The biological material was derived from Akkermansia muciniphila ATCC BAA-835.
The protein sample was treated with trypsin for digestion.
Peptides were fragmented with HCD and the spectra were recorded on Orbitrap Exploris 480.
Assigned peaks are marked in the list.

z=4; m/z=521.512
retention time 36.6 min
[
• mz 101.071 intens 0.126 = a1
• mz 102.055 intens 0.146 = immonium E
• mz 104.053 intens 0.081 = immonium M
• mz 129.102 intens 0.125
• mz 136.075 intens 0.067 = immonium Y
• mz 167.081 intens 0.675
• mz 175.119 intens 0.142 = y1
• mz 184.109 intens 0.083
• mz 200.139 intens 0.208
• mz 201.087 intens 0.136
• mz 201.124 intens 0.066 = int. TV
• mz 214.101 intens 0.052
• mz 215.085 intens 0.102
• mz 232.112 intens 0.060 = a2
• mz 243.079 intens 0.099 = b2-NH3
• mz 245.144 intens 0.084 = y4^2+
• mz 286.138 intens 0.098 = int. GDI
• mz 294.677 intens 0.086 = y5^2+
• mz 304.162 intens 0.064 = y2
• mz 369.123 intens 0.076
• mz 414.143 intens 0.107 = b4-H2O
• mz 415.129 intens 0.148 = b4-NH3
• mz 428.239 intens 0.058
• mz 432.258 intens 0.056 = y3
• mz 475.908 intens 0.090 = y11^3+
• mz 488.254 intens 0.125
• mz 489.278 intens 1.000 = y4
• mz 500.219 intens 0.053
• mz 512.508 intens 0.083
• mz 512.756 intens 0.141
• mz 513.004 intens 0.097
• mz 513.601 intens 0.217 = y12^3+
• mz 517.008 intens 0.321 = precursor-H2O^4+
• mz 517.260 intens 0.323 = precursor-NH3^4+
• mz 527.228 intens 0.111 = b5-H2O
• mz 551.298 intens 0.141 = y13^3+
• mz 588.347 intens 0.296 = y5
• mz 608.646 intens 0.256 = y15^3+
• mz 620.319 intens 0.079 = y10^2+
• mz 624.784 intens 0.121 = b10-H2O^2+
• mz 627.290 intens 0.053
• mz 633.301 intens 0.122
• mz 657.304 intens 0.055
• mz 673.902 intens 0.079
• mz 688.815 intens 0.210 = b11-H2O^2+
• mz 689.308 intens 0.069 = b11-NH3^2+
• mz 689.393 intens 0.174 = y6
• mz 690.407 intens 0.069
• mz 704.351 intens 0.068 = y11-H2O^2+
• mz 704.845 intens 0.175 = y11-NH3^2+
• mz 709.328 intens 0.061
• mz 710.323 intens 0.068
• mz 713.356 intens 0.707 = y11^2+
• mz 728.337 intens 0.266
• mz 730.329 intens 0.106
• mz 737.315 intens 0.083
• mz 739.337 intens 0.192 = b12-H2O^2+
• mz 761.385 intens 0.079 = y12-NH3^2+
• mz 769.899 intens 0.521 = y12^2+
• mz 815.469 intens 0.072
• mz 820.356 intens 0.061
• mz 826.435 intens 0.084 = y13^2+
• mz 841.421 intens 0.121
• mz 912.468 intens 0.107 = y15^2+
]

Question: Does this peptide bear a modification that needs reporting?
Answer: No modification to report.

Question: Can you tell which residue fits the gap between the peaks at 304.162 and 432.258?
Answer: With a residue mass of 128.095, lysine (K) matches the gap of 128.096.

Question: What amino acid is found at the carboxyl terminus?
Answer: The residue is arginine (R).

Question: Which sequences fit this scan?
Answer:
* QMGDIIWRCYQTVGKER (0.99)

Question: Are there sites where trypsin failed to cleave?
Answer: missed=2; after R8 and K15.

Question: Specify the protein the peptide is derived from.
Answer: DNA-directed RNA polymerase subunit beta' (rpoC, B2UQY1), residues 611 to 627.

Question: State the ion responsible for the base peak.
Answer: The annotation at m/z 489.278 is y4, which stands for the last 4 residues (GKER), charge 1+.